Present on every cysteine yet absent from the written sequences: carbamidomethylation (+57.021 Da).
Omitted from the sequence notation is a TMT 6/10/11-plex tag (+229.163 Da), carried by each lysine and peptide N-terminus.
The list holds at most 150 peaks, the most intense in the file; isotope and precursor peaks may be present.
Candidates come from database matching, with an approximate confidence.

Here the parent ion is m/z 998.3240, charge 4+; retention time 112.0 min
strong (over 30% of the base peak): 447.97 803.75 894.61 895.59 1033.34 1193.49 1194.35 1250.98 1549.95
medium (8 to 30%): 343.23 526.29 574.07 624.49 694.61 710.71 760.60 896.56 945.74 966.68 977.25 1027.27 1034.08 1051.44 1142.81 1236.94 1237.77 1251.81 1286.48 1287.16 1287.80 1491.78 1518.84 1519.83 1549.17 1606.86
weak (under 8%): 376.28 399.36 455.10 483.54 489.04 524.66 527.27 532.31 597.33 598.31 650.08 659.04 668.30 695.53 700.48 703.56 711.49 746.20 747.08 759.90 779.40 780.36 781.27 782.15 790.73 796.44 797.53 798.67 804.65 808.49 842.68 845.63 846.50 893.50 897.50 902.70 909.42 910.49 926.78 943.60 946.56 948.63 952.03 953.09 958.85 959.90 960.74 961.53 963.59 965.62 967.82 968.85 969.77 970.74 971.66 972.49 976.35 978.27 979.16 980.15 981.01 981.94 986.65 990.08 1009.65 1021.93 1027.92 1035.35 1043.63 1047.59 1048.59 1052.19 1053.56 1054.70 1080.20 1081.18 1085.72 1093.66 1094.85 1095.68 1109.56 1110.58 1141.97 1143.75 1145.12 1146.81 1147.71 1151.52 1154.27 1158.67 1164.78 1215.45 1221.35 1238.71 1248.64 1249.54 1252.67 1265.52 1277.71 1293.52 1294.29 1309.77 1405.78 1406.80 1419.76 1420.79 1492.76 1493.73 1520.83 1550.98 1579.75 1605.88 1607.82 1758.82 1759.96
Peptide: no reliable match
Precursor neutral mass: 3989.267 Da

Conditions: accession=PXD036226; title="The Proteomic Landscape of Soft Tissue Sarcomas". The specimen is from Homo sapiens. Experimental condition: material: formalin-fixed paraffin-embedded tumour tissue; clinical group: soft tissue sarcoma; mixed: 10 sarcoma patient samples plus pooled reference; fraction: high-pH fraction 05. Digestion was done with trypsin. These are CID spectra acquired on Orbitrap Fusion Lumos. Fragment m/z values are accurate only to about 0.5.